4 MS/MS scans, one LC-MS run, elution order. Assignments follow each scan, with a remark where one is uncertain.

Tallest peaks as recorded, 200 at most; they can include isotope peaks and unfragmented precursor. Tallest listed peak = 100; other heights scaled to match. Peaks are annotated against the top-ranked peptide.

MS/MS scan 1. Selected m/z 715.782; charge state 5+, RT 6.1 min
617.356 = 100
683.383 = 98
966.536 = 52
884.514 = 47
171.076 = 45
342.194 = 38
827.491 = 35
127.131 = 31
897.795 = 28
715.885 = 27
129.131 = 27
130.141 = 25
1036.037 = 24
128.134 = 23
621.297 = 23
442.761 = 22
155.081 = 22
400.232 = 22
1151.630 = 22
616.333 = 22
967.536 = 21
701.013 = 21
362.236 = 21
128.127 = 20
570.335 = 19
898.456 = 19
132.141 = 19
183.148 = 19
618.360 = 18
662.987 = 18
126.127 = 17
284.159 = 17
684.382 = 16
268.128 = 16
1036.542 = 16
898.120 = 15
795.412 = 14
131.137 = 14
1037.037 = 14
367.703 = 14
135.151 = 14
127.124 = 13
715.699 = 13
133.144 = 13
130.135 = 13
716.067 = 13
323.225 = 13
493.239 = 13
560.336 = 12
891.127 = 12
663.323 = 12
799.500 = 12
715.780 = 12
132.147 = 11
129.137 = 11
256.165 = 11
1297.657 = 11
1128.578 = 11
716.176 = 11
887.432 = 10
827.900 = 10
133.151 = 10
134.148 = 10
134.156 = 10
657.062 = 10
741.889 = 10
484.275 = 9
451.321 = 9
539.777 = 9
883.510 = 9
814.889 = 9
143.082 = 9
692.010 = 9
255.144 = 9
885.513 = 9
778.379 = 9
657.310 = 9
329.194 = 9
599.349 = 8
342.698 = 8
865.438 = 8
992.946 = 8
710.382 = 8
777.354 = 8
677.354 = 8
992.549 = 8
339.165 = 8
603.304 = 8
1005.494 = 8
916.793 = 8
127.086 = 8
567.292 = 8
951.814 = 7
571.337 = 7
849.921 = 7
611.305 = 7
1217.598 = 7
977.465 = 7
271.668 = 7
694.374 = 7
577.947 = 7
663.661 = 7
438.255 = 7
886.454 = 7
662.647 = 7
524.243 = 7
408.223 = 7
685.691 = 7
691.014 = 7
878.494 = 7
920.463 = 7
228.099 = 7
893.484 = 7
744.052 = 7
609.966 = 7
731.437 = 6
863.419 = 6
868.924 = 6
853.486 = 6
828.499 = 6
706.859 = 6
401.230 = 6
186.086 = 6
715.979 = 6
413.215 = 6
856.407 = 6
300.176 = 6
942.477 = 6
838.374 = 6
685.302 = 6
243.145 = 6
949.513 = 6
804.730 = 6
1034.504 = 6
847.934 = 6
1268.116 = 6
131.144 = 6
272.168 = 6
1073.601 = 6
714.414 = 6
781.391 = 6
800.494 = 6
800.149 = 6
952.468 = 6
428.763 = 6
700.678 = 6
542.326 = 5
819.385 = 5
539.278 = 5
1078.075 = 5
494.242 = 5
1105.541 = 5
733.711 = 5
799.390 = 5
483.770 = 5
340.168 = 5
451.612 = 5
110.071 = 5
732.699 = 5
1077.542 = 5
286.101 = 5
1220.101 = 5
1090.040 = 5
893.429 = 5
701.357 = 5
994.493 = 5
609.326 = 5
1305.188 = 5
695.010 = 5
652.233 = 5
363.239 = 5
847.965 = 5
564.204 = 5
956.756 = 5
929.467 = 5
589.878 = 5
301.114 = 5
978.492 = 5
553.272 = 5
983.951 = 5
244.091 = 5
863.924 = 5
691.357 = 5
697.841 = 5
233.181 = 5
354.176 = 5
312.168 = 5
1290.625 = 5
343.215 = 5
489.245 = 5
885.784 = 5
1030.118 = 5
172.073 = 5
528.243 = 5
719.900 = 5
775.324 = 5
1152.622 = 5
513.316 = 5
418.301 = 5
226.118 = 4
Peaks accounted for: none
Sequence: unidentified

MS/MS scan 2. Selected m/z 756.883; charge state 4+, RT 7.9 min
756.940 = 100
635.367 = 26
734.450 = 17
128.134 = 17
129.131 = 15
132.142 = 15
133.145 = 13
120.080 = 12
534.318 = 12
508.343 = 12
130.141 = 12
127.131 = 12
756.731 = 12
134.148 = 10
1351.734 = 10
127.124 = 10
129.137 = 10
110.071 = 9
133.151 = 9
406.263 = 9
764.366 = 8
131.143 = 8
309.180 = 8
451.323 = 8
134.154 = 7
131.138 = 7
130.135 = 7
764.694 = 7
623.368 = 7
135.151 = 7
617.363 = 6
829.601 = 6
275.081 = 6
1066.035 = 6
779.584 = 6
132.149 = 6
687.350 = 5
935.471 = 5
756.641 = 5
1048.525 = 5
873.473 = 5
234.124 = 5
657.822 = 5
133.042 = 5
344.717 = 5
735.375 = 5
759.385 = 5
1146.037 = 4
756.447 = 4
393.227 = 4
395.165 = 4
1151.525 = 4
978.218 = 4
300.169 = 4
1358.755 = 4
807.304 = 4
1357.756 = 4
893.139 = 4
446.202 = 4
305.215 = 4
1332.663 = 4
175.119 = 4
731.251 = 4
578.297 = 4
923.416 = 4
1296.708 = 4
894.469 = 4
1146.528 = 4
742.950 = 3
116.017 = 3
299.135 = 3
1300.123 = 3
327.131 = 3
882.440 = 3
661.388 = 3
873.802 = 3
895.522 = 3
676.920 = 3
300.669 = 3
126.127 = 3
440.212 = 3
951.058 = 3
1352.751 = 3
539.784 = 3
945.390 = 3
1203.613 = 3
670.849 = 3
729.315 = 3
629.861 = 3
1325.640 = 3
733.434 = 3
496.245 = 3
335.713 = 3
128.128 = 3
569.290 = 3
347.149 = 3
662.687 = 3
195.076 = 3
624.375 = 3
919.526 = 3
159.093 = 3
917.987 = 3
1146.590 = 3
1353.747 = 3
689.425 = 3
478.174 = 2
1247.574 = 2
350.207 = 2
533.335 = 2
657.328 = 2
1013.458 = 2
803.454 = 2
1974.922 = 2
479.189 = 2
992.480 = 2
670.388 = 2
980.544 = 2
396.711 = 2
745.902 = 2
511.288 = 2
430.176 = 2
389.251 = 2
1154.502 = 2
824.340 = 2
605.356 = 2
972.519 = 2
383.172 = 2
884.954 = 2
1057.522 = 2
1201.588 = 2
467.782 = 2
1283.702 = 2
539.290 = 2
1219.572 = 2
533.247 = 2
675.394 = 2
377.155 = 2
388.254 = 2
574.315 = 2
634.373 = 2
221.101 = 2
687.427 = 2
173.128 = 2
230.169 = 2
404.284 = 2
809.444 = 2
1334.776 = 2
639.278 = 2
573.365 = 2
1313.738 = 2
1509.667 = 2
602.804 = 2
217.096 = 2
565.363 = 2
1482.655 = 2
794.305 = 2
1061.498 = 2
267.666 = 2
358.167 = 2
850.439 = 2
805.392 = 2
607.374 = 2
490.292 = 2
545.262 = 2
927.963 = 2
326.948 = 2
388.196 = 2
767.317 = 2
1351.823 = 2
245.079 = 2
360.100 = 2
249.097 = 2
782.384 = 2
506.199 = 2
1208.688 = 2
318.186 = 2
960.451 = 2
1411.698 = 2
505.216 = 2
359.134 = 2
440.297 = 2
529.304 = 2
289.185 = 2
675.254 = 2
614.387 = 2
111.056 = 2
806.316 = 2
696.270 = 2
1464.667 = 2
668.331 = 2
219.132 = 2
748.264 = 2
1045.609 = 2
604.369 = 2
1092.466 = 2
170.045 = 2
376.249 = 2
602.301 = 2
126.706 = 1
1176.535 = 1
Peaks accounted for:
451.32  y1
508.34  y2
623.37  y3
809.44  y4
1048.53  y6
657.33  y8(2+)
884.95  y13(2+)
935.47  y14(2+)
1066.04  y16(2+)
1146.04  y17(2+)
764.37  y17(3+)
406.26  b1
534.32  b2
635.37  b3
734.45  b4
894.47  b5
1201.59  b18(2+)
605.36  y3-H2O
396.71  y4-NH3(2+)
1057.52  y16-NH3(2+)
617.36  b3-H2O
607.37  a3
359.13  WDG internal
377.16  HQE(-h2o) internal
505.22  QHQE(-h2o) internal
110.07  imm(H)
120.08  imm(F)
133.04  imm(C(cam))
159.09  imm(W)
305.22  cleaved tag
126.13  tag reporter
127.12  tag reporter
127.13  tag reporter
128.13  tag reporter
128.13  tag reporter
129.13  tag reporter
129.14  tag reporter
130.14  tag reporter
130.14  tag reporter
131.14  tag reporter
131.14  tag reporter
132.14  tag reporter
132.15  tag reporter
133.15  tag reporter
133.15  tag reporter
134.15  tag reporter
134.15  tag reporter
135.15  tag reporter
624.38  y3+i
764.69  y17(3+)+i
Sequence: (tmtpro)-TQTVC(cam)NFTDGALVQHQE(-h2o)WDGK(tmtpro) (0.50); else (tmtpro)-TQTVC(cam)NFTD(-h2o)GALVQHQEWDGK(tmtpro) (0.25); else (tmtpro)-TQTVC(cam)NFTDGALVQHQEWD(-h2o)GK(tmtpro) (0.05)
The fragments leave the site open.

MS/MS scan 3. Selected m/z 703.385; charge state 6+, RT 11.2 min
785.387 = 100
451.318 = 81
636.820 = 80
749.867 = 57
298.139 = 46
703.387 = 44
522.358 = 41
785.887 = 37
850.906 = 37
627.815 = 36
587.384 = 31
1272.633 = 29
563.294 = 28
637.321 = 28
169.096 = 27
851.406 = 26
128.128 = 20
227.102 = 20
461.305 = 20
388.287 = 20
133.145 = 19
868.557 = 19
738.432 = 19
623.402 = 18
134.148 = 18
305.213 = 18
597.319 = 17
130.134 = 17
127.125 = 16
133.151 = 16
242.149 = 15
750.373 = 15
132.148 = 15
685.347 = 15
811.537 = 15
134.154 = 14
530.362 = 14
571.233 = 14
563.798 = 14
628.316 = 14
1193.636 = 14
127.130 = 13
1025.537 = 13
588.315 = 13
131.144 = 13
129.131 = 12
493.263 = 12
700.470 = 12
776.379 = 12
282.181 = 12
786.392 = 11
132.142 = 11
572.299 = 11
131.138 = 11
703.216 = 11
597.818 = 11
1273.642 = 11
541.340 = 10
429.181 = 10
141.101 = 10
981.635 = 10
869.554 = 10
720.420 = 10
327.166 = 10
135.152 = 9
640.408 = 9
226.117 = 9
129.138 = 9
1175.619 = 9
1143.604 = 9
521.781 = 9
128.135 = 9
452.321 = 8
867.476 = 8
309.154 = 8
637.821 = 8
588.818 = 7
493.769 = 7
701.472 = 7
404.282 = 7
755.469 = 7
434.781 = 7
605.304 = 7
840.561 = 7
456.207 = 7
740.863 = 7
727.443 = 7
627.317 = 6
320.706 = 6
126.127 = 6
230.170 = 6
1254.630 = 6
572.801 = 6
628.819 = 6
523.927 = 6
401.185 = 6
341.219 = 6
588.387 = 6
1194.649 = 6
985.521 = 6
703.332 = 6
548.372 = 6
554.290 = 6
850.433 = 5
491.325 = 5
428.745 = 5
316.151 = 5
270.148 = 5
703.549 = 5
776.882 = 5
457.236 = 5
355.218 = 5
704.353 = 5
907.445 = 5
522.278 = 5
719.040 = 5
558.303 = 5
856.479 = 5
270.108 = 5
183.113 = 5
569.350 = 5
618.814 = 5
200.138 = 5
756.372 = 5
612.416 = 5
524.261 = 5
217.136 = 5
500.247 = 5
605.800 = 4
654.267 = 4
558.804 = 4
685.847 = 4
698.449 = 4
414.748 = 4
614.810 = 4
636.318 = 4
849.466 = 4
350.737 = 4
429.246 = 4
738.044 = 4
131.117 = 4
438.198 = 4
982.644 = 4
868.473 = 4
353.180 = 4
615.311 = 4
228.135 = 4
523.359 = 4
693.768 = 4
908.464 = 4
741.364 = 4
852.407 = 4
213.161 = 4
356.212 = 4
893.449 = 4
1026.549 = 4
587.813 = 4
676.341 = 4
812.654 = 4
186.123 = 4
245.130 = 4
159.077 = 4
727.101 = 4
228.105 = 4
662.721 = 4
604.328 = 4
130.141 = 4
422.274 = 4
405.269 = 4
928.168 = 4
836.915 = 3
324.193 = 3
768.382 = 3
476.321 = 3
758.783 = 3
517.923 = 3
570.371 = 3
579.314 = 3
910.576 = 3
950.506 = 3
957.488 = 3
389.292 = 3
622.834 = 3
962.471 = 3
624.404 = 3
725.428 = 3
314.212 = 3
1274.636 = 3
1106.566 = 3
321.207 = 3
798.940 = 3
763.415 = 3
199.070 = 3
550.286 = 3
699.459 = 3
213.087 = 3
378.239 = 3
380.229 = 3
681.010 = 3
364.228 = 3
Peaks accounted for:
451.32  y1
522.36  y2
623.40  y3
738.43  y4
867.48  y5
1025.54  y7
1193.64  y9
597.32  y9(2+)
725.43  y16(3+)
404.28  b1
541.34  b2
640.41  b3
320.71  b3(2+)
727.44  b4
364.23  b4(2+)
856.48  b5
428.75  b5(2+)
985.52  b6
493.26  b6(2+)
521.78  b7(2+)
1143.60  b8
572.30  b8(2+)
1272.63  b9
636.82  b9(2+)
685.35  b10(2+)
749.87  b11(2+)
785.39  b12(2+)
850.91  b13(2+)
907.45  b14(2+)
720.42  y4-H2O
849.47  y5-H2O
850.43  y5-NH3
950.51  y6-H2O
1175.62  y9-H2O
588.32  y9-H2O(2+)
355.22  b4-H2O(2+)
563.29  b8-H2O(2+)
1254.63  b9-H2O
627.82  b9-H2O(2+)
676.34  b10-H2O(2+)
740.86  b11-H2O(2+)
776.38  b12-H2O(2+)
962.47  b15-H2O(2+)
612.42  a3
703.22  precursor(6+)
141.10  PA-CO internal
159.08  GT internal
169.10  PA internal
200.14  QV-CO internal
213.16  VL internal
217.14  ML-CO internal
226.12  PAG internal
227.10  EP internal
228.14  QV internal
242.15  LQ internal
245.13  ML internal
282.18  PAL internal
298.14  PEA internal
316.15  VSE internal
327.17  PAGT internal
341.22  LQV internal
429.18  PEAM internal
456.21  PAGTE internal
530.36  PK(tmtpro) internal
571.23  PAGTED internal
587.38  GPK(tmtpro) internal
698.45  PK(tmtpro)PA internal
700.47  LGPK(tmtpro) internal
811.54  PK(tmtpro)PAL internal
305.21  cleaved tag
126.13  tag reporter
127.13  tag reporter
127.13  tag reporter
128.13  tag reporter
128.14  tag reporter
129.13  tag reporter
129.14  tag reporter
130.13  tag reporter
130.14  tag reporter
131.14  tag reporter
131.14  tag reporter
132.14  tag reporter
132.15  tag reporter
133.15  tag reporter
133.15  tag reporter
134.15  tag reporter
134.15  tag reporter
135.15  tag reporter
228.11  EP internal+i
321.21  b3(2+)+i
429.25  b5(2+)+i
452.32  y1+i
493.77  b6(2+)+i
523.36  y2+i
563.80  b8-H2O(2+)+i
572.80  b8(2+)+i
588.39  GPK(tmtpro) internal+i
588.82  y9-H2O(2+)+i
597.82  y9(2+)+i
624.40  y3+i
628.32  b9-H2O(2+)+i
628.82  b9-H2O(2+)+2i
637.32  b9(2+)+i
637.82  b9(2+)+2i
685.85  b10(2+)+i
701.47  LGPK(tmtpro) internal+i
703.39  precursor(6+)+i
703.55  precursor(6+)+2i
741.36  b11-H2O(2+)+i
750.37  b11(2+)+i
776.88  b12-H2O(2+)+i
785.89  b12(2+)+i
786.39  b12(2+)+2i
851.41  b13(2+)+i
868.47  y5+i
1026.55  y7+i
1194.65  y9+i
1273.64  b9+i
1274.64  b9+2i
Sequence: (tmtpro)-VHVSEEGTEPEAMLQVLGPK(tmtpro)PALPAGTEDTAK(tmtpro) at M+1 (0.95)
Calculated monoisotopic mass: 4213.2762 Da

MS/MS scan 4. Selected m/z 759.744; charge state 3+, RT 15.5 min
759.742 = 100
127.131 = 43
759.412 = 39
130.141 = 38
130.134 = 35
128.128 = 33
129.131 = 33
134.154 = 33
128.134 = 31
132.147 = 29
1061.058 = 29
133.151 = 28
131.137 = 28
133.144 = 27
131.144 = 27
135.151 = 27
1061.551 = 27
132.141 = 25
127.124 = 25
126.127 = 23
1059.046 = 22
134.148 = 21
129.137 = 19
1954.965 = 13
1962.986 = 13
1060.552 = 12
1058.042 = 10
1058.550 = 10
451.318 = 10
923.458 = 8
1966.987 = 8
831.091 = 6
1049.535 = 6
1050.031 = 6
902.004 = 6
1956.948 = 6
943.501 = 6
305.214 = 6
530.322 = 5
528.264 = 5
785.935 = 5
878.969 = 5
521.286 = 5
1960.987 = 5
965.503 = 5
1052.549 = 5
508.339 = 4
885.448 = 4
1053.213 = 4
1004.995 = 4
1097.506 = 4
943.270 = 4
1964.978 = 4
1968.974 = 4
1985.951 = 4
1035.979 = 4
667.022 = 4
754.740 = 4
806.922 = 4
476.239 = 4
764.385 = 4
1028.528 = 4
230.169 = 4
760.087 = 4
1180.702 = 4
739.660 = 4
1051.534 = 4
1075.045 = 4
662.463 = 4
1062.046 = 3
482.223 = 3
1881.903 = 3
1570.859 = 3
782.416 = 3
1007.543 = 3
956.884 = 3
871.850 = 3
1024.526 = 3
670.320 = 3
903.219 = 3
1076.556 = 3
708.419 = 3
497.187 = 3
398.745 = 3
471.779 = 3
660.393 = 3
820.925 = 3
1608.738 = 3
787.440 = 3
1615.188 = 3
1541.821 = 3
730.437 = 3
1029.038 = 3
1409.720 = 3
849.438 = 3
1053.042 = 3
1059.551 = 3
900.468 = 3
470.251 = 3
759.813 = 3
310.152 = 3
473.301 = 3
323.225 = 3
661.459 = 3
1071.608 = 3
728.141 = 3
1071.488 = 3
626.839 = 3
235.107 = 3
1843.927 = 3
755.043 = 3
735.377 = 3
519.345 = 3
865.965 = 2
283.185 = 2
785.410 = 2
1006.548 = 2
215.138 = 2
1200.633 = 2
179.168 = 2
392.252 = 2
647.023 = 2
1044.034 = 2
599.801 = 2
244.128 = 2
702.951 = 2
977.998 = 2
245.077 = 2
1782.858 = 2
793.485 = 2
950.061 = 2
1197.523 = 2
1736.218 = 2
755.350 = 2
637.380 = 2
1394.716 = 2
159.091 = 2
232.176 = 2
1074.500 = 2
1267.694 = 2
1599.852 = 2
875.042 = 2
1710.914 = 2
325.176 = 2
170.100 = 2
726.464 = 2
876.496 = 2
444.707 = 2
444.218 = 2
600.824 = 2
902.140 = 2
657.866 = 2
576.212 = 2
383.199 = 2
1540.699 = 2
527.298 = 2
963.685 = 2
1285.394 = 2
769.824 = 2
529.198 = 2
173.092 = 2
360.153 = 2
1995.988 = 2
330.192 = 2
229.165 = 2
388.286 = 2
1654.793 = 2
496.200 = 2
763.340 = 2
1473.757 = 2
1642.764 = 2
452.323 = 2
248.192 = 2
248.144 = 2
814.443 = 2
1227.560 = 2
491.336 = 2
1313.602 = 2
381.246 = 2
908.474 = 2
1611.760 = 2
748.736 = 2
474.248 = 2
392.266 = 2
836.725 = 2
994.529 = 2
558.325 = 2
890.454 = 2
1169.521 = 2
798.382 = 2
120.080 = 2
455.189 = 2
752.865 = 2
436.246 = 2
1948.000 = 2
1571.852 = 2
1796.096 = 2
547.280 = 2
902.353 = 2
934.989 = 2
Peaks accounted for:
451.32  y1
508.34  y2
637.38  y3
708.42  y4
1071.61  y7
1200.63  y8
600.82  y8(2+)
1570.86  y12
785.94  y12(2+)
878.97  y13(2+)
943.50  y14(2+)
392.25  b1
521.29  b2
764.39  b4
527.30  y7-H2O(2+)
934.99  y14-NH3(2+)
759.74  precursor(3+)
159.09  imm(W)
305.21  cleaved tag
126.13  tag reporter
127.12  tag reporter
127.13  tag reporter
128.13  tag reporter
128.13  tag reporter
129.13  tag reporter
129.14  tag reporter
130.13  tag reporter
130.14  tag reporter
131.14  tag reporter
131.14  tag reporter
132.14  tag reporter
132.15  tag reporter
133.14  tag reporter
133.15  tag reporter
134.15  tag reporter
134.15  tag reporter
135.15  tag reporter
452.32  y1+i
1571.85  y12+i
Sequence: (tmtpro)-SEWGSLLEELVAEGK(tmtpro) with a sodium ion in place of a proton (+21.982 Da); the site is not settled (0.40)

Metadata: Species of origin: Homo sapiens. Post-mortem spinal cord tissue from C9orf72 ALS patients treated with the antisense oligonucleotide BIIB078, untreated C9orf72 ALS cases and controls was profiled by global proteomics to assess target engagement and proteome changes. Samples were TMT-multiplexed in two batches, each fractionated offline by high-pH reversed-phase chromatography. Digestion: trypsin. Acquired on Orbitrap Astral with HCD.